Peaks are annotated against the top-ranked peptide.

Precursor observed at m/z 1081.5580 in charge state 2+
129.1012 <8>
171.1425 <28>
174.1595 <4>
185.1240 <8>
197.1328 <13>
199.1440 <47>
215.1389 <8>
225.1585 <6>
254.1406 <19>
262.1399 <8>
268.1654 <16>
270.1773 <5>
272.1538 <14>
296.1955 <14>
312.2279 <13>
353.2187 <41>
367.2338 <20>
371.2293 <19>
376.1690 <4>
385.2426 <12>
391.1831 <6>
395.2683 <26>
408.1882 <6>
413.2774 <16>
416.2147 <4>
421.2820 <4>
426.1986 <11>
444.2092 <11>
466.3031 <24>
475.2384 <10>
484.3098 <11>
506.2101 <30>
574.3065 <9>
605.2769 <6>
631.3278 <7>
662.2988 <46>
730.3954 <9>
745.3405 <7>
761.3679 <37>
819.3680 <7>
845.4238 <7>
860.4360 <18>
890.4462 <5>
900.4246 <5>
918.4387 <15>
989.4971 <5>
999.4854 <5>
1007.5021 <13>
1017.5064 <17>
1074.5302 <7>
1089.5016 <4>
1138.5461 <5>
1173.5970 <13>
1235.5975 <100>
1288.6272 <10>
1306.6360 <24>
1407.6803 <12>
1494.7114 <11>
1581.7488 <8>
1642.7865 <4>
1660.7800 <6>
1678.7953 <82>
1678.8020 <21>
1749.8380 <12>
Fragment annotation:
262.1399  y2
391.1831  y3
506.2101  y4
605.2769  y5
662.2988  y6
761.3679  y7
860.4360  y8
1007.5021  y9
1138.5461  y10
1235.5975  y11
1306.6360  y12
1407.6803  y13
1494.7114  y14
1581.7488  y15
1678.8020  y16
1749.8380  y17
199.1440  b2
312.2279  b3
413.2774  b4
484.3098  b5
129.1012  y1-H2O
989.4971  y9-H2O
1288.6272  y12-H2O
1660.7800  y16-H2O
395.2683  b4-H2O
466.3031  b5-H2O
215.1389  internal IT
376.1690  internal PMF
385.2426  internal VITA
444.2092  internal PSSTA
475.2384  internal PMFV
574.3065  internal PMFVV
631.3278  internal PMFVVG
Proposed peptide: VVITAPSSTAPMFVVGVN(+0.98)EDK
Assignment confidence: 99%
Runners-up: none close
Modified residues: deamidation on N18; Precursor mass error: +1.7 ppm; Share of listed intensity explained: 58%; Bond coverage: 18 of 20; Order not shown by the fragments: D20-K21

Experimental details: The protease here was trypsin.